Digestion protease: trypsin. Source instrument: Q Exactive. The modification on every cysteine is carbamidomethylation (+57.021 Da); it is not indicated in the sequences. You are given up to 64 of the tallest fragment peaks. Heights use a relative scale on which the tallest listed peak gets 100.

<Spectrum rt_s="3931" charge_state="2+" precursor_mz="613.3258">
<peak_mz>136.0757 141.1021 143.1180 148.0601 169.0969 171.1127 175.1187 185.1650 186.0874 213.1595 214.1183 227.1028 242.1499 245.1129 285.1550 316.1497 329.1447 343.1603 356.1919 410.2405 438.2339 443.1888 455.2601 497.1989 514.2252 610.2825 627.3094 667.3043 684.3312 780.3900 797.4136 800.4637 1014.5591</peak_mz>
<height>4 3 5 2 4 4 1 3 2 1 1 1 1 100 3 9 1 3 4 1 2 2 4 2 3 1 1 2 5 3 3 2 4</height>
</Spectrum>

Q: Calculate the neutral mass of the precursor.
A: The calculation (m/z − 1.00728) × 2 returns 1224.637 Da.

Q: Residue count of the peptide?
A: 12 residues in total.

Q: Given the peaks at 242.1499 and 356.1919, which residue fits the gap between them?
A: Gap 114.0420: asparagine (N), residue mass 114.0429.

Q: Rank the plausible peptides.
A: AVANVNDIIAPE
Confidence: 99%

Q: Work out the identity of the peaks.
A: 141.1021 = internal-AP-CO; 143.1180 = a2; 148.0601 = y1; 169.0969 = internal-AP; 171.1127 = b2; 186.0874 = internal-AN; 214.1183 = internal-NV; 227.1028 = y2-H2O; 242.1499 = b3; 245.1129 = y2; 285.1550 = internal-VAN; 316.1497 = y3; 329.1447 = internal-VND; 343.1603 = internal-NDI; 356.1919 = b4; 438.2339 = b5-NH3; 443.1888 = internal-NVND; 455.2601 = b5; 667.3043 = b7-NH3; 684.3312 = b7; 780.3900 = b8-NH3; 797.4136 = b8

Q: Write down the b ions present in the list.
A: b2, b3, b4, b5, b7 and b8.

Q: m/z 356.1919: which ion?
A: m/z 356.1919, ion b4, the first 4 residues (AVAN), charge 1+.

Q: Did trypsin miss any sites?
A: None.

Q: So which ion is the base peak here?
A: The peak at m/z 245.1129 is assigned to y2, which represents the last 2 residues (PE), charge 1+.